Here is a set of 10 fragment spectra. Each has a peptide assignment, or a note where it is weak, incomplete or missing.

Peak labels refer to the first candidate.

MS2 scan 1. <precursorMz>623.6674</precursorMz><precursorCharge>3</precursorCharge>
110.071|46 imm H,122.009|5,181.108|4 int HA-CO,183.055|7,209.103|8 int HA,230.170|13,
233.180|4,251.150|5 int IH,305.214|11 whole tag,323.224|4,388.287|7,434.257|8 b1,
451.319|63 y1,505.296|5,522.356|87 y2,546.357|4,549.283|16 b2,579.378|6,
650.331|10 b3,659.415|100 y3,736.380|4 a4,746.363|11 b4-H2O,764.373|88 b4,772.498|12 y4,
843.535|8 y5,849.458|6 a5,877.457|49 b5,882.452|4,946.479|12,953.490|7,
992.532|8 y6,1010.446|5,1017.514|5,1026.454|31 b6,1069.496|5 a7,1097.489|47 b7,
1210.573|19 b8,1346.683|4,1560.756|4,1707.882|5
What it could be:
- [+304.2071]-EDTNLC[+45.9877]AIHAK[+304.2071] (confidence 0.90)

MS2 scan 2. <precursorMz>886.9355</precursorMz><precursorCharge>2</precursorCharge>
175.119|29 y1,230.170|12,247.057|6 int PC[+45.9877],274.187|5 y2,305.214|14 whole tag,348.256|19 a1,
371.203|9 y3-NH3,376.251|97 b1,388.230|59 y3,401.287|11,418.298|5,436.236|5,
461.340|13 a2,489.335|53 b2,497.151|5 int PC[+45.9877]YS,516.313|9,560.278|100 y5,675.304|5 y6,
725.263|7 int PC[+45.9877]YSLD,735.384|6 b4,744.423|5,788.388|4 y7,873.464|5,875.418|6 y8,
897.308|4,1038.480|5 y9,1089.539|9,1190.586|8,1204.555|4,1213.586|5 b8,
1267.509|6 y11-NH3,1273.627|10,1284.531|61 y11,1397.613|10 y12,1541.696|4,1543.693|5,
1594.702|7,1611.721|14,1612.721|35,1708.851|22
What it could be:
- [+304.2071]-AIPC[+45.9877]YSLDGDNVR (confidence 0.90)

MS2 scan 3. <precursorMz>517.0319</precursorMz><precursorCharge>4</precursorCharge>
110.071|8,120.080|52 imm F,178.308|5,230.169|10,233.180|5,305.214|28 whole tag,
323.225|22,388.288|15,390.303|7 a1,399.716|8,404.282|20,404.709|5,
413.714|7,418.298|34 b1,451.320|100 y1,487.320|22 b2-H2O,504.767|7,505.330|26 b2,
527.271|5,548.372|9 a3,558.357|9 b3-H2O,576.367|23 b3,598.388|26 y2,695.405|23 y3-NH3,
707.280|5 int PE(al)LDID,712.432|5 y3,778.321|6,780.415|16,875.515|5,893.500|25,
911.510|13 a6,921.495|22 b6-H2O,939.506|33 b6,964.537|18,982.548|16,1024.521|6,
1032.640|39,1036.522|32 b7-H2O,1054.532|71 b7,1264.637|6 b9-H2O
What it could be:
- (tmtpro)-LSAPELDIDANFK(tmtpro) + an aluminium ion in place of three protons (+23.958 Da) (site open) (confidence 0.90)

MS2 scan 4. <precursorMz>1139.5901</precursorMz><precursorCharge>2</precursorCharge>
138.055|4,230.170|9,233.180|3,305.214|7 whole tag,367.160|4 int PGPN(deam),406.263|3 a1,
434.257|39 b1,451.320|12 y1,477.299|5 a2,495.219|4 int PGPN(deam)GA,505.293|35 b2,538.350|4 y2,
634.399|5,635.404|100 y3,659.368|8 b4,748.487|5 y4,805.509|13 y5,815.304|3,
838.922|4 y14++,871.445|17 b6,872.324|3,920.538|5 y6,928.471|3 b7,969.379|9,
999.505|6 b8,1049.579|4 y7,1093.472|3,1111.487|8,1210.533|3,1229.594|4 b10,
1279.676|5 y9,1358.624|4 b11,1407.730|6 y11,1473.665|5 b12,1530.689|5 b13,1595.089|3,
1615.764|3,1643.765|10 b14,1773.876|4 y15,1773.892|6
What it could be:
- (tmtpro)-EAPGPN(deam)GATEEDGIPSK(tmtpro) (confidence 0.98)

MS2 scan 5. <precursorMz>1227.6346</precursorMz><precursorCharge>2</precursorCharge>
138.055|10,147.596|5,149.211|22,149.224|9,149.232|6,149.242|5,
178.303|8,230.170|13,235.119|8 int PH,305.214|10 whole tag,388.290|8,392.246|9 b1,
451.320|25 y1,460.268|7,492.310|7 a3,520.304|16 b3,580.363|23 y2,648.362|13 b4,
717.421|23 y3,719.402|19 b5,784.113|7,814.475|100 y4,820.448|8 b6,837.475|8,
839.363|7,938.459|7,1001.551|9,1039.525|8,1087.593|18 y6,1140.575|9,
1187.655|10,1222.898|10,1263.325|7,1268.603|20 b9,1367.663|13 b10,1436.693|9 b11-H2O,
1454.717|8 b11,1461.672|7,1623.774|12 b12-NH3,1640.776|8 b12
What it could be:
- (tmtpro)-SGAQATW(diox)TEVSWPHEK(tmtpro) (confidence 0.85)
- something else (confidence 0.15)

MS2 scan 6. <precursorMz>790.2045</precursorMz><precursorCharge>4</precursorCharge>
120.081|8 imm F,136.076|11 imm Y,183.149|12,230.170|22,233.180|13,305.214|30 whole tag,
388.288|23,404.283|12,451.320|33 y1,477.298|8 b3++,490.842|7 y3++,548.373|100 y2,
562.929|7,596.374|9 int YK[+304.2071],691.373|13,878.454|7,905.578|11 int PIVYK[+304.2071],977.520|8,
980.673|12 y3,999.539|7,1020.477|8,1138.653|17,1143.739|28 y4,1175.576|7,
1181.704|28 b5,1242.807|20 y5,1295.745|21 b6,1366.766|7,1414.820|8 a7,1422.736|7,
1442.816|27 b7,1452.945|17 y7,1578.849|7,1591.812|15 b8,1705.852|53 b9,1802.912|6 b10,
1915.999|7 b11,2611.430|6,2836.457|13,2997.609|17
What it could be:
- [+304.2071]-SK[+304.2071]ELDNFC[+45.9877]NPIVYK[+304.2071]PK[+304.2071] (confidence 0.90)

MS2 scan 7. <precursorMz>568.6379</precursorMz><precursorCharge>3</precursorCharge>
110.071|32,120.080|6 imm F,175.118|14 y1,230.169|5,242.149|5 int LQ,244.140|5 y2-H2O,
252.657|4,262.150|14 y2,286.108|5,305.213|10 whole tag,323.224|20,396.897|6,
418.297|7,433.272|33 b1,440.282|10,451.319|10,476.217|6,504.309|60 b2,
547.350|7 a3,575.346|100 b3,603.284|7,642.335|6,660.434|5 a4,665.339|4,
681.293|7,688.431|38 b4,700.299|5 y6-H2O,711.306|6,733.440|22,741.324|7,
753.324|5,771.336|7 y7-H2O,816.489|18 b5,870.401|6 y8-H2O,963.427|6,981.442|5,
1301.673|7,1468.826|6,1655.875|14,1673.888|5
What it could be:
- (tmtpro)-QAALQVADGFISR with an aluminium ion in place of three protons (+23.958 Da); the site is not settled (confidence 0.90)

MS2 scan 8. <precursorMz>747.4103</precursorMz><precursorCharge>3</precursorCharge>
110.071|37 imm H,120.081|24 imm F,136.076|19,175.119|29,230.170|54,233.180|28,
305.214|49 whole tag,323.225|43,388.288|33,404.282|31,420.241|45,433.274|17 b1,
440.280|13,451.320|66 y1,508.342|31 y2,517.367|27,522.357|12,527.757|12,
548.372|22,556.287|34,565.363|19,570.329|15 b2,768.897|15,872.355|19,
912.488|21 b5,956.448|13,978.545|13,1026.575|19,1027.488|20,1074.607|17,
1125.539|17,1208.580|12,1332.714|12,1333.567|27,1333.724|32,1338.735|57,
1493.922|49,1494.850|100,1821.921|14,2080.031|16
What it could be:
- (tmtpro)-QHIDNLFSDLQDGK(tmtpro) via the M+2 peak (confidence 0.60)
- something else (confidence 0.40)

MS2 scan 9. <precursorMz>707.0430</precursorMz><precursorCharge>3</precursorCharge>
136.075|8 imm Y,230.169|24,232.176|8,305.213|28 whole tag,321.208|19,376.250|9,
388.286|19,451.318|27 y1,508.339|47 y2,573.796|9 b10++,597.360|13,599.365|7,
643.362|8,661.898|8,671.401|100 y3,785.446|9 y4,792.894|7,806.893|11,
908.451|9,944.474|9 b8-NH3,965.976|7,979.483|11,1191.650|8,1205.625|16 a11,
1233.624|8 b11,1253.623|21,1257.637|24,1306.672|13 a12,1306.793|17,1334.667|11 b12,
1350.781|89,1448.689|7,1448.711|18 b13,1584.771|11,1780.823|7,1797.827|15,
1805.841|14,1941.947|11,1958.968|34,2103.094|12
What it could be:
- (tmtpro)-GNR(me)GSGGGQGSTNYGK(tmtpro) (confidence 0.25)
- something else (confidence 0.75)

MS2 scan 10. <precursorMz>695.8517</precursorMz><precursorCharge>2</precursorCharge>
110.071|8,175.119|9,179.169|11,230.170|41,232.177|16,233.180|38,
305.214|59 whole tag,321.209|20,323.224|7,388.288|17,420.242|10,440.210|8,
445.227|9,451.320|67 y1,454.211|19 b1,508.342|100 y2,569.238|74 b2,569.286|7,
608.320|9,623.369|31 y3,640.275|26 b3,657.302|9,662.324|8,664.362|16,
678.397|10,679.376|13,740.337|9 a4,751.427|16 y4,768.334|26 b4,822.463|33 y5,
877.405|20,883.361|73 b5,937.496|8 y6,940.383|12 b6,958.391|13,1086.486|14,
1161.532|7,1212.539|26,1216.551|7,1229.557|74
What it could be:
- [+304.2071]-C[+45.9877]DAQN[+0.9840]GK[+304.2071] (confidence 0.90)

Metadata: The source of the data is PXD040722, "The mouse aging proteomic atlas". Organism(s): Mus musculus. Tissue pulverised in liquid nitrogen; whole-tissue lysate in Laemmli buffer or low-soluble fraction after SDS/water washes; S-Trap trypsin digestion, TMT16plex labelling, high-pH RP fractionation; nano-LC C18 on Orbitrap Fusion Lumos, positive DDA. The peptides result from digestion with trypsin. Recorded on Orbitrap Fusion Lumos.